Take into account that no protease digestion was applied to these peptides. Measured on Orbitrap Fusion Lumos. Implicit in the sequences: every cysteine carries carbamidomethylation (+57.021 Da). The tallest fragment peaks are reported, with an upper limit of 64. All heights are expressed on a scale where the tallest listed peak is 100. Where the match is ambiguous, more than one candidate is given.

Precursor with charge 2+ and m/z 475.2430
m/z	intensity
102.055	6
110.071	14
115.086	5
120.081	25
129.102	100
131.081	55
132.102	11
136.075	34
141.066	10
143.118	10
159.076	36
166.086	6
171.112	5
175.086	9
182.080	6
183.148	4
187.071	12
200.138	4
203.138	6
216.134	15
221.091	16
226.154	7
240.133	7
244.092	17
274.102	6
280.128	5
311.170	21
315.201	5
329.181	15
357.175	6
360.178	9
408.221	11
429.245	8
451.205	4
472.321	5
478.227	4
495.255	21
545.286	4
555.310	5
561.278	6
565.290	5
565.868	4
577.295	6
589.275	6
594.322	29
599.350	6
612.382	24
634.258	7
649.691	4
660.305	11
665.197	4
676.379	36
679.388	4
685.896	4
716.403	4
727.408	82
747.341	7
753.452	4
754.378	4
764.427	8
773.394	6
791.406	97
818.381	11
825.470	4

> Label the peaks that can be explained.
a2 (131.081); y1 (132.102); b2-H2O (141.066); b2 (159.076); y2 (203.138); int ADG (244.092); b3 (274.102); y4 (472.321); y6-CH4SO (612.382); b6 (634.258); y6 (676.379); y7-CH4SO (727.408); b7 (747.341); b8-CH4SO (754.378); y7-H2O (773.394); y7 (791.406); b8 (818.381)

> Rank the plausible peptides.
SADGM(+15.99)RLAL [secure, 99%]